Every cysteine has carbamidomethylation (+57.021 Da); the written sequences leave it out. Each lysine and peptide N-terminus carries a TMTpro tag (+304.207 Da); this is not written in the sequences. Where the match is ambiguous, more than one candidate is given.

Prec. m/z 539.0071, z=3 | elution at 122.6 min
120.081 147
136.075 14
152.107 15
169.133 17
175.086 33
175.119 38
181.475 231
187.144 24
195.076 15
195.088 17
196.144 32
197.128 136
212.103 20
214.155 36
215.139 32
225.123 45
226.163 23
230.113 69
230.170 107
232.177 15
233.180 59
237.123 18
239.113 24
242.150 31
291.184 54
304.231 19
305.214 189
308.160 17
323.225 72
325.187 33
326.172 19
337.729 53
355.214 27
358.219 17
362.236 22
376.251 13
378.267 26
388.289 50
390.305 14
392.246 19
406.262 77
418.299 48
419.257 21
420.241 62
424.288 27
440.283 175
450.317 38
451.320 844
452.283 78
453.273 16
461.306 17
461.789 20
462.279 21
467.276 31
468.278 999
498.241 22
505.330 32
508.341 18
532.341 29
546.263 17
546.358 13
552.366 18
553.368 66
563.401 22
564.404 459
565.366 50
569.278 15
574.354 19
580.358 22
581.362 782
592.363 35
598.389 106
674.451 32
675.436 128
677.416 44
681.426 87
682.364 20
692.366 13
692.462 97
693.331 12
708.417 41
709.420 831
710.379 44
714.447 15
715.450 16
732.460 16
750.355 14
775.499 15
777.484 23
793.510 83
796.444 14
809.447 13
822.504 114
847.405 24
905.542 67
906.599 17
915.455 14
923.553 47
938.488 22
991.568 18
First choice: YIQLTQLK
Certainty: near certain, 99%
Modifications: only the fixed ones; Calculated mass: 1614.0002 Da; Error: -0.4 ppm; Bonds covered: 7 of 7; Observed mass: 1613.999 Da
What each peak is:
136.075 → Y immonium
187.144 → int. LT-CO
197.128 → int. LT-H2O
212.103 → int. TQ-H2O
214.155 → int. IQ-CO
215.139 → int. LT
226.163 → y(1)++
230.113 → int. TQ
242.150 → int. IQ
305.214 → whole tag
440.283 → a(1)
451.320 → y(1)
468.278 → b(1)
553.368 → a(2)
564.404 → y(2)
565.366 → y(7)-H2O++
581.362 → b(2)
674.451 → y(3)-H2O
675.436 → y(3)-NH3
681.426 → a(3)
692.462 → y(3)
709.420 → b(3)
775.499 → y(4)-H2O
793.510 → y(4)
822.504 → b(4)
905.542 → b(5)-H2O
906.599 → y(5)
923.553 → b(5)

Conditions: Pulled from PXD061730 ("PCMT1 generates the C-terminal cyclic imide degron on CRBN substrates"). Organisms in this study: Homo sapiens and Mus musculus. Recorded for this sample: run type: fraction series; material: hippocampus; tmt channels: wild type and Crbn knockout mice (4 each); fraction: 10. Proteins were subjected to digestion with trypsin. How were the spectra acquired? On Orbitrap Eclipse, using HCD.